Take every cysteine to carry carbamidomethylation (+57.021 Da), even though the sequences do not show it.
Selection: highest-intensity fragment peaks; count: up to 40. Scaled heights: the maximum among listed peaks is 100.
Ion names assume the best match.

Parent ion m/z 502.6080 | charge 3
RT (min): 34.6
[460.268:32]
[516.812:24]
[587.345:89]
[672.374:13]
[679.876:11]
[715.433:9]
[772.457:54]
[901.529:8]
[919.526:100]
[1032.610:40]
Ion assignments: 919.526 = y8; 587.345 = y5; 772.457 = y7; 1032.610 = y9; 460.268 = y8++; 516.812 = y9++; 679.876 = y11++; 715.433 = y6; 901.529 = y8-H2O
Rank 1: FYYLFGKPIETK - near certain
Molecular formula: C76H108N14O18
Matched intensity: 97%
Bond coverage: 6 of 11
Species: Arabidopsis thaliana
Precursor neutral mass: 1504.802 Da
Order taken from the database: P8-K12

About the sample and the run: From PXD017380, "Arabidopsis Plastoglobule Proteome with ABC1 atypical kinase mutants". The sample was sourced from Arabidopsis thaliana. Conditions of this sample: strain: Col-0; time: 2.5 weeks growth; medium: soil, 16 hour photoperiod. Digestion enzyme: trypsin. Instrument used: Q Exactive.